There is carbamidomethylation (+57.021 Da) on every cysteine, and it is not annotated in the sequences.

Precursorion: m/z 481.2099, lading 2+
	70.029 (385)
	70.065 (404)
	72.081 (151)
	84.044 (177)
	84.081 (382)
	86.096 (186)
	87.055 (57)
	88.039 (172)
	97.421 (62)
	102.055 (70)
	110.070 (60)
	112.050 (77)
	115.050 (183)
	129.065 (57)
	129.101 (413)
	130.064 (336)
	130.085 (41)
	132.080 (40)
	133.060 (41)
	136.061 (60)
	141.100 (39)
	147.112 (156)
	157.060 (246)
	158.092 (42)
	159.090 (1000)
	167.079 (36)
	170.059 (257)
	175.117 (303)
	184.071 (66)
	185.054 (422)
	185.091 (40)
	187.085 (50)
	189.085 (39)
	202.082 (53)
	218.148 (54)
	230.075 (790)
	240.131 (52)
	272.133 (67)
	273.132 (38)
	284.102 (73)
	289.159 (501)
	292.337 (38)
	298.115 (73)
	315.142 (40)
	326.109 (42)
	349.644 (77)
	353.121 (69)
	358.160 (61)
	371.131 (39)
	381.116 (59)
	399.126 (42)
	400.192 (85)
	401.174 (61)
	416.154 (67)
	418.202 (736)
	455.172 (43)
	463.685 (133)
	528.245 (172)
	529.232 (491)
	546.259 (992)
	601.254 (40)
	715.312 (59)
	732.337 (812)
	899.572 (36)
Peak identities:
y_1 175.12
y_2 289.16
y_3 418.20
y_4 546.26
y_5 732.34
b_2 230.08
b_3 416.15
y_1-NH3 158.09
y_2-NH3 272.13
y_3-H2O 400.19
y_3-NH3 401.17
y_4-H2O 528.25
y_4-NH3 529.23
y_5-NH3 715.31
y_5-NH3 2+ 358.16
b_3-NH3 399.13
a_1 87.06
a_2 202.08
internal WQ 315.14
E-H2O immonium 84.04
E immonium 102.06
W immonium 159.09
Possible peptides:
* NN(deam)WQENR (possible)
* N(deam)NWQENR (possible)
Observed mass: 960.405 Da

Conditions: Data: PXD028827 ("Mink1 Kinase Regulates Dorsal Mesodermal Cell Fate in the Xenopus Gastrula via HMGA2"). Organism of origin: Xenopus tropicalis. What were the spectra measured on? LTQ Orbitrap Elite.